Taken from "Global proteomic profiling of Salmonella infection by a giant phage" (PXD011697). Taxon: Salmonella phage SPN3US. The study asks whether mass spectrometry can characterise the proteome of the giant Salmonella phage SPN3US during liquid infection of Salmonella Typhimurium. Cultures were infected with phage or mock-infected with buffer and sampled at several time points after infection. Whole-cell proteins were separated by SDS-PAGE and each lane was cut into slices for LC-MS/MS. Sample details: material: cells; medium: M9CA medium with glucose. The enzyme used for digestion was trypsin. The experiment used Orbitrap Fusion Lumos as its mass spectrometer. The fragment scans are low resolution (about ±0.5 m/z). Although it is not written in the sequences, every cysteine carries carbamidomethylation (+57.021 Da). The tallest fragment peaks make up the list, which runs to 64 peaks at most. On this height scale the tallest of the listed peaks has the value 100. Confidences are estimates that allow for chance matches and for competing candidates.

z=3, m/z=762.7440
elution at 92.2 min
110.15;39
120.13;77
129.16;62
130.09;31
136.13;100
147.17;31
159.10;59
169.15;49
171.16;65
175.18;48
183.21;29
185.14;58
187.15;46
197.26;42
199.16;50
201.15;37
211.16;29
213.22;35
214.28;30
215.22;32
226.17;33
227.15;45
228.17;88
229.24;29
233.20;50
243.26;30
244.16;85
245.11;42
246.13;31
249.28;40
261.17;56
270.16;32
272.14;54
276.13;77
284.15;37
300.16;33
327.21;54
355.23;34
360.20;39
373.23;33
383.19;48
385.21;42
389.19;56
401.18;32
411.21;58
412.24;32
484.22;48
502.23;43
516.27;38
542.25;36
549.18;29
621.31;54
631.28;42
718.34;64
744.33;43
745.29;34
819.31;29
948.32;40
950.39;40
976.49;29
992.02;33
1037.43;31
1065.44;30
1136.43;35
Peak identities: 175.18: y1, 276.13: y2, 621.31: y5, 718.34: y6, 819.31: y7, 228.17: b2, 327.21: b3, 211.16: b2-NH3, 948.32: y8 or b18²⁺, 136.13: Y immonium
Best match: VQVYPIGIGLQGLETPVMDTR
Posterior probability: 0.90
Runners-up: -
Modified residues: none
Formula: C102H168N26O31S
Calculated monoisotopic mass: 2285.2090 Da
Precursor error: +0.5 ppm
Order not fixed by the main ion series: V1-Q2, Y4-E14, V17-D19